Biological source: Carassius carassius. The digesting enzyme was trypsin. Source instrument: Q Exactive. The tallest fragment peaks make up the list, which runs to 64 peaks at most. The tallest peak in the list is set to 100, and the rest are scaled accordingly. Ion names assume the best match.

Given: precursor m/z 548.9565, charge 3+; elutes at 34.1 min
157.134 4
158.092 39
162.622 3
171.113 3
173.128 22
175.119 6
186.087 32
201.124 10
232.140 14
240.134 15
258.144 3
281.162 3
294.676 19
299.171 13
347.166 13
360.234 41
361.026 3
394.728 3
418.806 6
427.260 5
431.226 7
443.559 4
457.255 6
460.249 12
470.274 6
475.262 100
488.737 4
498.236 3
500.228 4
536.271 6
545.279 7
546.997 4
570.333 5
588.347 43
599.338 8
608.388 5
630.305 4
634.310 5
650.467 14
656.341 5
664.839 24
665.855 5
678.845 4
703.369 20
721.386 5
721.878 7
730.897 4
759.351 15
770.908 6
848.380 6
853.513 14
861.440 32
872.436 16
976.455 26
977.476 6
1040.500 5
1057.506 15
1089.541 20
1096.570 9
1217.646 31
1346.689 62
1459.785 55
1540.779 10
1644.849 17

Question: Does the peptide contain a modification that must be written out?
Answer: Yes. To be listed: deamidation on N12.

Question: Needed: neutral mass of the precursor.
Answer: The neutral mass is 1643.848 Da, from (m/z − 1.00728) × 3.

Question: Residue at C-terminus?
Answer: K, that is, lysine.

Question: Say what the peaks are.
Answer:
y4+ 475.262
y12+ 1346.689
y13+ 1459.785
y5+ 588.347
y3+ 360.234
a2+ 158.092
b2+ 186.087
y8+ 861.440
y11+ 1217.646
y9+ 976.455
y12-H2O++ 664.839
y10+ 1089.541
y6+ 703.369
y5++ 294.676
parent+ 1644.849
EK-H2O internal 240.134
b10+ 1057.506
b3+ 299.171
y10++ 545.279
y8++ 431.226
y13-NH3++ 721.878
y10-H2O++ 536.271
b10-NH3+ 1040.500
y13-H2O++ 721.386
b12-H2O++ 634.310
y9++ 488.737
EK internal 258.144
b3-H2O+ 281.162

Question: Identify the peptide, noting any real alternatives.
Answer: NAIEKLDGTDLN[Deamidated]GRK
How sure: confident

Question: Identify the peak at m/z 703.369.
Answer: m/z 703.369 = y6+; the last 6 residues (DLNGRK), charge 1+.

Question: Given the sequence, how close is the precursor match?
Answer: The mass error is -0.1 ppm, as the calculated m/z is 548.9566.